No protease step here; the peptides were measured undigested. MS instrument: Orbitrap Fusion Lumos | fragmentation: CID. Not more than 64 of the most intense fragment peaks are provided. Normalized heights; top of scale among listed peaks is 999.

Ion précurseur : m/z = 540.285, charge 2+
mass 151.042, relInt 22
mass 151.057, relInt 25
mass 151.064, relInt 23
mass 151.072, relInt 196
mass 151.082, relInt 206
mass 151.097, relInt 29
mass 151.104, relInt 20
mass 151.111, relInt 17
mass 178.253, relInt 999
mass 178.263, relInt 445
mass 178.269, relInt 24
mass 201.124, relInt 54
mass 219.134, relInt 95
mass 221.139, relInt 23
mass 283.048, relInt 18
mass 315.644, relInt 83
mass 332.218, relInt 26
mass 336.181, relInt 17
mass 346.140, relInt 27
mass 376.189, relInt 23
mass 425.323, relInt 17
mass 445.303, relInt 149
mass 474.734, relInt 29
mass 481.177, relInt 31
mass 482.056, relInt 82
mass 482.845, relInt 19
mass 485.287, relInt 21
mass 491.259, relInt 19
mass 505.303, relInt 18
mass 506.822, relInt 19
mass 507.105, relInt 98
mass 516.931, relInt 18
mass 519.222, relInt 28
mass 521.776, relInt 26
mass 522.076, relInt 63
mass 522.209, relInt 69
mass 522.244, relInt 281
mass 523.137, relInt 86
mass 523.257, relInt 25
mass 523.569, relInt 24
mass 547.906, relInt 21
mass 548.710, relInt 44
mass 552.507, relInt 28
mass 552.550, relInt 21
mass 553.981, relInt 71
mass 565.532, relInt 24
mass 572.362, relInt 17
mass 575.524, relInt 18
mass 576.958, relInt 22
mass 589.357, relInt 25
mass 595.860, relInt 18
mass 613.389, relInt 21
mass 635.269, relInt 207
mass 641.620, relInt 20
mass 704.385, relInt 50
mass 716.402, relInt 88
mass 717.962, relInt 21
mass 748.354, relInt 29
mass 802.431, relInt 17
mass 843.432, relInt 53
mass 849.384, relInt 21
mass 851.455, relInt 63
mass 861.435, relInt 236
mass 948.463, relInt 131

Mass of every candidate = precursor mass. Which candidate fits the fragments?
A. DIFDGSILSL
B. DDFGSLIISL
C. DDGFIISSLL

Chosen: A (DIFDGSILSL).

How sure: 0.99
Peak labels: 201.124 [a2] | 219.134 [y2] | 332.218 [y3] | 376.189 [b3] | 445.303 [y4] | 589.357 [y6] | 635.269 [b6] | 704.385 [y7] | 748.354 [b7] | 843.432 [b8-H2O] | 851.455 [y8] | 861.435 [b8] | 948.463 [b9]